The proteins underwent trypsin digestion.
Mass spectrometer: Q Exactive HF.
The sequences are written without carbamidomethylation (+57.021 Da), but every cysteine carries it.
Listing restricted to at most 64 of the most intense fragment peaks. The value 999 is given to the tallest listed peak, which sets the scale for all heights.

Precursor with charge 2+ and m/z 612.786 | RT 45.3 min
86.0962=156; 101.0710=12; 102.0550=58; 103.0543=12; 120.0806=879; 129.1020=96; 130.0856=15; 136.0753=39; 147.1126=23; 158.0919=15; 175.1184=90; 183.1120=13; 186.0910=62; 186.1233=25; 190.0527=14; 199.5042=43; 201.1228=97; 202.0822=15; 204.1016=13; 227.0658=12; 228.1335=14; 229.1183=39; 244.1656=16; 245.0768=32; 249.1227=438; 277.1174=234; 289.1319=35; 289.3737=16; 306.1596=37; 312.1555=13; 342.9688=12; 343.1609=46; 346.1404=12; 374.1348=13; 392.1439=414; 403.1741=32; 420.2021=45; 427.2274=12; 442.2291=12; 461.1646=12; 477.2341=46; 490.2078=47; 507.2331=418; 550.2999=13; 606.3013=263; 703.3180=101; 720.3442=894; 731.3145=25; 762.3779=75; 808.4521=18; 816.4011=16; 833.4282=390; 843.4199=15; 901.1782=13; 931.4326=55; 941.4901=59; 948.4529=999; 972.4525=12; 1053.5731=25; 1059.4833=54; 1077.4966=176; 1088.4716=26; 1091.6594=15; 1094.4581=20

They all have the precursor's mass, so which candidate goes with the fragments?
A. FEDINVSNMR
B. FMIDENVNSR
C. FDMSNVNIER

A (FEDINVSNMR). Count of matched b and y ions: 11 for A, 3 for B and 2 for C.

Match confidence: 99%
Labelled peaks:
86.10,imm L/I
102.06,imm E
120.08,imm F
158.09,y1-NH3
175.12,y1
201.12,internal DI-CO
202.08,internal SN
227.07,internal ED-H2O
228.13,internal IN
229.12,internal DI
245.08,internal ED
249.12,a2
277.12,b2
289.13,y2-NH3
306.16,y2
343.16,internal DIN
374.13,b3-H2O
392.14,b3
403.17,y3-NH3
420.20,y3
442.23,internal DINV
490.21,y4-NH3
507.23,y4
606.30,y5
703.32,y6-NH3
720.34,y6
816.40,y7-NH3
833.43,y7
931.43,y8-NH3
948.45,y8
1059.48,y9-H2O
1077.50,y9